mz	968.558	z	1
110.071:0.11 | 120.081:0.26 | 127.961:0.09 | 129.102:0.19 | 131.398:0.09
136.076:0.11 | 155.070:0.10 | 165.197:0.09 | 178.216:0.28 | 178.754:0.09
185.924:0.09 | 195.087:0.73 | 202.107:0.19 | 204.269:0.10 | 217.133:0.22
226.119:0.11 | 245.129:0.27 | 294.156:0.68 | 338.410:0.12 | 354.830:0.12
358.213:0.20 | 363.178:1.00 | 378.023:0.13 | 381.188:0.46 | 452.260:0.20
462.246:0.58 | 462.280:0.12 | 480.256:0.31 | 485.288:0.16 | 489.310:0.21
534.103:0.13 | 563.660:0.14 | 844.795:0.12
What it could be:
1) GHVSVPFLL, 98%
Modifications: none | Share of listed intensity explained: 67% | Backbone bonds with an ion: 4 of 8 | Protein: Estradiol 17-beta-dehydrogenase 11 (HSD17B11, Q8NBQ5) | Neutral mass: 967.551 Da | Order not shown by the fragments: G1-H2, P6-L9
Fragment matches:
- H immonium, 110.071
- F immonium, 120.081
- b2, 195.087
- internal PF-CO, 217.133
- internal PF, 245.129
- b3, 294.156
- internal PFL, 358.213
- b4-H2O, 363.178
- b4, 381.188
- a5, 452.260
- b5-H2O, 462.246
- b5, 480.256
- y4, 489.310

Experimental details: Sampled organism(s): Homo sapiens. The sample: extract: HLA-I bound peptides (immunoprecipitation). Measurement was carried out with no protease digestion. Instrument: Orbitrap Fusion Lumos; fragmentation: HCD.